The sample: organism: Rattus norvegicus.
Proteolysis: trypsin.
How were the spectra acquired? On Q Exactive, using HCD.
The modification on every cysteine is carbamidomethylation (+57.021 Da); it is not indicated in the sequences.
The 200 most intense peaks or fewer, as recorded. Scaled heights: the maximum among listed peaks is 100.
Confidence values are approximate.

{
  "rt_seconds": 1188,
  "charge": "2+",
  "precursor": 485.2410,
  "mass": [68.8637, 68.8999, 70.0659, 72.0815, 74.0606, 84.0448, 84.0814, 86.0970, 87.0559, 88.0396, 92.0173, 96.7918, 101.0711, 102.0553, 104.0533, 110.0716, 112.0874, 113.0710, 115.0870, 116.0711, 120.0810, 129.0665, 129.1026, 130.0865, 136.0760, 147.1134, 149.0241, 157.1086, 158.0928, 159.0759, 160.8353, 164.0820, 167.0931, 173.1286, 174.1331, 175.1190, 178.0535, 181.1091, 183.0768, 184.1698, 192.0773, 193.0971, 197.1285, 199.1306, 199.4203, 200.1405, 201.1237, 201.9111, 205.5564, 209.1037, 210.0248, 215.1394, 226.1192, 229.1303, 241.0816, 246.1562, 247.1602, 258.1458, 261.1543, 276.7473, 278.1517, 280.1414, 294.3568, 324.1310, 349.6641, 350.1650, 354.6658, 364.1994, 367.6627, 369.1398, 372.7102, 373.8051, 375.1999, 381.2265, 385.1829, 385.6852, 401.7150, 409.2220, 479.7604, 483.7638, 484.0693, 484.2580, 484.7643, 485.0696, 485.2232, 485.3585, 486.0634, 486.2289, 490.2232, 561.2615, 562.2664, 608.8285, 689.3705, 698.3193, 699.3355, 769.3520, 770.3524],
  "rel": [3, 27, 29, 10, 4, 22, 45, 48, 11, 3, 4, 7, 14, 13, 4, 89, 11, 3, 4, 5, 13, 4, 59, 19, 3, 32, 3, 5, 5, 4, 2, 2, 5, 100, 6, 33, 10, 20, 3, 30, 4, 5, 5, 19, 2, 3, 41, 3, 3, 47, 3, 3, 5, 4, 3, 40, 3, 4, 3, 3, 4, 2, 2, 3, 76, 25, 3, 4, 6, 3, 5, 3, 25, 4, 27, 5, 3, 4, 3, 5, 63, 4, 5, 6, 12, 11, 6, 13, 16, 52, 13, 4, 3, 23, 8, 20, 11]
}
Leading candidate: SLAHADEAR
Chance of being right: 99%
Mods: none; Error: -0.1 ppm; Matched intensity: 57%; Backbone bonds with an ion: 7 of 8; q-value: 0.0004; Neutral mass: 968.467 Da
Ion assignments:
175.1190,y(1)
246.1562,y(2)
375.1999,y(3)
490.2232,y(4)
561.2615,y(5)
698.3193,y(6)
349.6641,y(6)++
769.3520,y(7)
385.1829,y(7)++
201.1237,b(2)
409.2220,b(4)
157.1086,y(1)-H2O
158.0928,y(1)-NH3
229.1303,y(2)-NH3
173.1286,a(2)
381.2265,a(4)
181.1091,internal AH-CO
209.1037,internal AH
280.1414,internal AHA
324.1310,internal HAD
84.0448,Imm-E-H2O
86.0970,Imm-L/I
88.0396,Imm-D
102.0553,Imm-E
110.0716,Imm-H
112.0874,Imm-R-NH3
174.1331,a(2) M+1
247.1602,y(2) M+1
350.1650,y(6)++ M+1
385.6852,y(7)++ M+1
562.2664,y(5) M+1
770.3524,y(7) M+1